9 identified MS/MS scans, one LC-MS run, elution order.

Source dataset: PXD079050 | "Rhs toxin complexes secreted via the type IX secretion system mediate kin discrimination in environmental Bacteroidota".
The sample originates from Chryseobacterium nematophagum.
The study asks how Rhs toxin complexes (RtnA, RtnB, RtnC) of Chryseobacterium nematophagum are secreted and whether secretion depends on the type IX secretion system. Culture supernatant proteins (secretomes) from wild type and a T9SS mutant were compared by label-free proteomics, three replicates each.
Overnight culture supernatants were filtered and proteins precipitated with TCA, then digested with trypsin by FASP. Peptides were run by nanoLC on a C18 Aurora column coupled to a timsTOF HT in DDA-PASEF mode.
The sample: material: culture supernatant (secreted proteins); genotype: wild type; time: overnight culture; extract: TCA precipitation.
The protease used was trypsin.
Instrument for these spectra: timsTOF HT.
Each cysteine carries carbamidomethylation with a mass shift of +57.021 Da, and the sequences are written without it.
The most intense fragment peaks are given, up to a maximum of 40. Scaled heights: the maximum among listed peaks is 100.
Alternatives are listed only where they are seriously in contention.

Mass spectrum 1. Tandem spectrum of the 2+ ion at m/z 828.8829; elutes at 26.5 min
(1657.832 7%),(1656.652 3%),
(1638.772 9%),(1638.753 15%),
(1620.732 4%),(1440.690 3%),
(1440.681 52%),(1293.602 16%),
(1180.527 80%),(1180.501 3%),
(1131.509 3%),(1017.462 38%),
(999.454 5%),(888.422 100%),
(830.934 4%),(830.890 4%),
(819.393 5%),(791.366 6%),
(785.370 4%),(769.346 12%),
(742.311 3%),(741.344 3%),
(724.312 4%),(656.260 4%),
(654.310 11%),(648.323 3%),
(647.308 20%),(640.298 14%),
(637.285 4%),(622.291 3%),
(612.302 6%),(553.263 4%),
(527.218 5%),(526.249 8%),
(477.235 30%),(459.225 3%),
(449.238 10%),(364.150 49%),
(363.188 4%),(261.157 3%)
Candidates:
1. SEFIYEPHQYSEK	0.99
Molecular formula: C76H105N17O25; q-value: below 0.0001; Order not fixed by the main ion series: S11-K13
Explained peaks: 363.188 is y3, 526.249 is y4, 654.310 is y5, 791.366 is y6, 888.422 is y7, 1017.462 is y8, 1180.527 is y9, 1293.602 is y10, 647.308 is y10^2+, 1440.681 is y11, 785.370 is y12^2+, 364.150 is b3, 477.235 is b4, 640.298 is b5, 769.346 is b6, 1131.509 is b9, 637.285 is y5-17, 999.454 is y8-18, 459.225 is b4-18, 622.291 is b5-18, 449.238 is a4, 612.302 is a5, 741.344 is a6, 261.157 is int. FI, 553.263 is int. EFIY, 742.311 is int. PHQYSE

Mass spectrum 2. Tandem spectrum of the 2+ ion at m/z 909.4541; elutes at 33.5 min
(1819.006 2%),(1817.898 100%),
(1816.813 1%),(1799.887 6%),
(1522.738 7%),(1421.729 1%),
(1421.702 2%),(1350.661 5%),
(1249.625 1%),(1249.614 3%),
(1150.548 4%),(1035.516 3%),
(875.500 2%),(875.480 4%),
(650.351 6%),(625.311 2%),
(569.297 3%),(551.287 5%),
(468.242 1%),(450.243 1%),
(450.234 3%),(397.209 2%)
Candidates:
1. [Gln->pyro-Glu]-QAITATVDCPSSDITKK	0.90
Molecular formula: C76H128N20O29S; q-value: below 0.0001; Order not fixed by the main ion series: Q1-I3, P10-K17
Explained peaks: 875.480 is y8, 1035.516 is y9, 1150.548 is y10, 1249.614 is y11, 625.311 is y11^2+, 1350.661 is y12, 1421.702 is y13, 1522.738 is y14, 397.209 is b4, 468.242 is b5, 569.297 is b6, 450.234 is b5-18, 551.287 is b6-18, 650.351 is b7-18, 1817.898 is precursor

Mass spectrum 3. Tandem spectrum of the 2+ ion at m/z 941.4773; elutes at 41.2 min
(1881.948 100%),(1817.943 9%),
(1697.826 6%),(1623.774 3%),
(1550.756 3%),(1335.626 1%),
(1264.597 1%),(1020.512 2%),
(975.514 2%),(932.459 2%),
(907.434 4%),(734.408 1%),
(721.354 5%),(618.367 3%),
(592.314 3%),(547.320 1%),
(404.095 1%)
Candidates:
1. LAFSKADELWEGM[Oxidation]QIK	0.99
Molecular formula: C85H132N20O26S; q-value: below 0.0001; Order not fixed by the main ion series: L1-A2, S4-K5, D7-E8, G12-K16
Explained peaks: 592.314 is y5, 721.354 is y6, 907.434 is y7, 1020.512 is y8, 1264.597 is y10, 1335.626 is y11, 1550.756 is y13, 1697.826 is y14, 547.320 is b5, 618.367 is b6, 975.514 is b9, 932.459 is precursor-18^2+, 1881.948 is precursor

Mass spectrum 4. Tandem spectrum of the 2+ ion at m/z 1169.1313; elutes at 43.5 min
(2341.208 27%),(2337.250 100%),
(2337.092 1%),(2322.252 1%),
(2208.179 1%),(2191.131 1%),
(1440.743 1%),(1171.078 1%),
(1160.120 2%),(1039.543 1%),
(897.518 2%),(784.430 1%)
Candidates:
1. EKHILYIGGTPYESNIVYLK	0.90
Molecular formula: C110H169N25O31; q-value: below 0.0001; Order not fixed by the main ion series: K2-Y6, G8-Y18
Explained peaks: 1440.743 is y13, 2208.179 is y19, 784.430 is b6, 897.518 is b7, 1039.543 is b18^2+, 2191.131 is b19, 1160.120 is precursor-18^2+, 2337.250 is precursor

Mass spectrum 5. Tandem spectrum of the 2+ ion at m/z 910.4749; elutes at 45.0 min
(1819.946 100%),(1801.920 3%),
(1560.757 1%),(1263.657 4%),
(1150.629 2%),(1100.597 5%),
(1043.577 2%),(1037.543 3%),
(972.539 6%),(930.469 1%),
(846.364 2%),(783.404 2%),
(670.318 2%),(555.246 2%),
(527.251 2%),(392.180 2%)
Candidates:
1. KYSYQIFNMSGQIIK	0.90
Molecular formula: C84H130N20O23S; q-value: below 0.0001; Order not fixed by the main ion series: K1-Q5, N8-I13, I14-K15
Explained peaks: 1037.543 is y9, 1150.629 is y10, 670.318 is b5, 783.404 is b6, 930.469 is b7, 1560.757 is b13, 1819.946 is precursor

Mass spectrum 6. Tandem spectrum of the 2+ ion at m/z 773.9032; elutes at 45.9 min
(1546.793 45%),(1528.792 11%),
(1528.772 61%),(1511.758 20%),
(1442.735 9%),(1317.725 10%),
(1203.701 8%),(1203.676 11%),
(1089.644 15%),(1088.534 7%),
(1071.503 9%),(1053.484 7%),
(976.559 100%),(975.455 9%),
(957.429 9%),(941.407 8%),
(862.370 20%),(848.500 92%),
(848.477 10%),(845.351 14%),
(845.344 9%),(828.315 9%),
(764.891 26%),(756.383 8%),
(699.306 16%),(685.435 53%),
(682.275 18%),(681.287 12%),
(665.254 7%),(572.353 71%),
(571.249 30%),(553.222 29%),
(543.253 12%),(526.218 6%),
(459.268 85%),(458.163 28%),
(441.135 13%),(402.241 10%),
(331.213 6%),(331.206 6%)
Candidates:
1. NDNNLQYLLGAGVR	0.99
Molecular formula: C66H107N21O22; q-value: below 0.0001; Order not fixed by the main ion series: N1-D2, G10-A11, G12-R14
Explained peaks: 331.206 is y3, 459.268 is y5, 572.353 is y6, 685.435 is y7, 848.500 is y8, 976.559 is y9, 1089.644 is y10, 1203.676 is y11, 1317.725 is y12, 458.163 is b4, 571.249 is b5, 699.306 is b6, 862.370 is b7, 975.455 is b8, 1088.534 is b9, 441.135 is b4-17, 682.275 is b6-17, 845.344 is b7-17, 1071.503 is b9-17, 543.253 is a5, 764.891 is precursor-18^2+, 1546.793 is precursor

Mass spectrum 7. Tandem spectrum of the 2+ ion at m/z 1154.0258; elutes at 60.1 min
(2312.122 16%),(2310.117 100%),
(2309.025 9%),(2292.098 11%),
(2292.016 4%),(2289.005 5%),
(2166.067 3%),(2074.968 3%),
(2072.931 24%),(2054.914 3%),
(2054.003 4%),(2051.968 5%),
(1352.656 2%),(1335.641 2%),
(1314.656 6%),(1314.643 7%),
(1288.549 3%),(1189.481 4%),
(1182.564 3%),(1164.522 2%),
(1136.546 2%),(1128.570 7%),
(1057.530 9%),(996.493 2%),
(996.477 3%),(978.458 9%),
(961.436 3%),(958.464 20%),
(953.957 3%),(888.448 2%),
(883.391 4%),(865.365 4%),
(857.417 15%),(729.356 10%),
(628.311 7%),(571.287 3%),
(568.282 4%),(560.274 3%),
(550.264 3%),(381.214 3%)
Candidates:
1. SFPEVNTLMVCDMSSDIFSK	0.90
Molecular formula: C99H155N23O34S3; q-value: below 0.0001; Order not fixed by the main ion series: S1-F2, P3-V5, N6-L8, C11-I17, F18-K20
Explained peaks: 381.214 is y3, 1189.481 is y10, 1288.549 is y11, 2072.931 is y18, 560.274 is b5, 888.448 is b8, 2054.914 is y18-18

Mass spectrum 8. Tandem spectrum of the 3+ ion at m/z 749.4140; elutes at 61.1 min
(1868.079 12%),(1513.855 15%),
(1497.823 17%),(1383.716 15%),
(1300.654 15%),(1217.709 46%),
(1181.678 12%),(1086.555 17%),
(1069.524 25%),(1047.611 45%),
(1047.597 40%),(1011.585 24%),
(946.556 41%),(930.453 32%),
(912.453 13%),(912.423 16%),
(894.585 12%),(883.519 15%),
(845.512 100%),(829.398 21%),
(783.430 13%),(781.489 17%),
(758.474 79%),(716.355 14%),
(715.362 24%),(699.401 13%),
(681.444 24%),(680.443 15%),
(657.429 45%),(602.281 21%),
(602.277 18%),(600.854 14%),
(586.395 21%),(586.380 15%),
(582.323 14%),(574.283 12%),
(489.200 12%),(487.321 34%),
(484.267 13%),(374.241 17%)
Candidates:
1. SDASQLLNTVGLTTSTAVLGAVK	0.99
Molecular formula: C96H168N26O35; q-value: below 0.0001; Order not fixed by the main ion series: S1-Q5, G20-K23
Explained peaks: 374.241 is y4, 487.321 is y5, 586.395 is y6, 657.429 is y7, 758.474 is y8, 845.512 is y9, 946.556 is y10, 1047.611 is y11, 1217.709 is y13, 489.200 is b5, 602.277 is b6, 715.362 is b7, 829.398 is b8, 930.453 is b9, 1086.555 is b11, 1300.654 is b13, 600.854 is y13-17^2+, 1513.855 is y16-18, 1868.079 is y19-18, 912.453 is b9-18, 1069.524 is b11-17, 1383.716 is b14-18, 574.283 is a6

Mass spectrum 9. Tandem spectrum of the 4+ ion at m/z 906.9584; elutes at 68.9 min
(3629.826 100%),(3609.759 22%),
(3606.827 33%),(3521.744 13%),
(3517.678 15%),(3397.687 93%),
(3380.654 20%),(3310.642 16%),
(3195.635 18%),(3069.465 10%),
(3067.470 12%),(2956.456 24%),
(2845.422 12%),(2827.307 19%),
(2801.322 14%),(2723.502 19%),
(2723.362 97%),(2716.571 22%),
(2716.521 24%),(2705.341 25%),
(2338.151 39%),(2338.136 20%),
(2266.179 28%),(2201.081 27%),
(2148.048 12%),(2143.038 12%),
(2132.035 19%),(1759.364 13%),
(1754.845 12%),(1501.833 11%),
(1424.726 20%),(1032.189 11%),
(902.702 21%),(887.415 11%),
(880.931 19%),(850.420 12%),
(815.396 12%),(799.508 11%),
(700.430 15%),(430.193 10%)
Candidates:
1. NISDTHLFVFIHGGSFTGGDKTDSEYVAAINAIK	0.90
Molecular formula: C163H246N42O52; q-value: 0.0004; Order not fixed by the main ion series: N1-I2, H6-I11, G13-Y26, I30-K34
Explained peaks: 700.430 is y7, 799.508 is y8, 2201.081 is y22, 2338.136 is y23, 1032.189 is y29^3+, 3195.635 is y30, 3310.642 is y31, 3397.687 is y32, 430.193 is b4, 1424.726 is b12, 3067.470 is b29, 3380.654 is y32-17, 1754.845 is b16-18, 902.702 is precursor-17^4+